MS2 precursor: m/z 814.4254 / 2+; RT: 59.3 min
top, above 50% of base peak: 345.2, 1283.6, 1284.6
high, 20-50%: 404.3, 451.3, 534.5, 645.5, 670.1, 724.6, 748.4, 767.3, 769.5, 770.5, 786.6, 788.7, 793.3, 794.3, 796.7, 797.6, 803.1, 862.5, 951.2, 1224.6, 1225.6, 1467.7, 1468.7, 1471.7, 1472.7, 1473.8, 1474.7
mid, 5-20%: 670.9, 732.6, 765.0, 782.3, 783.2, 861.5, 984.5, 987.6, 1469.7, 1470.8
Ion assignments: 345.2 y3, 767.3 y6, 1224.6 y10, 404.3 b1, 645.5 b3, 732.6 b4, 861.5 b5, 1283.6 b8, 1225.6 y10 iso1, 1284.6 b8 iso1
Proposed sequence: (tmtpro)-VLQSEFC(cam)N(deam)AVR (very strong, 98%)
PTMs: a TMTpro tag on the N-terminus, carbamidomethylation on C7 and deamidation on N8
Chemical formula: C64[13C]7H115N17[15N]2O22S
Monoisotopic mass: 1626.8360 Da
Precursor mass error: +0.1 ppm
Explained intensity: 35%
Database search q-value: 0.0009
Precursor neutral mass: 1626.836 Da

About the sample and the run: Organism of origin: Homo sapiens. Protein digestion was performed with trypsin. The instrument in this experiment was Orbitrap Eclipse; ions were fragmented by CID. The fragment scans are low resolution (about ±0.5 m/z).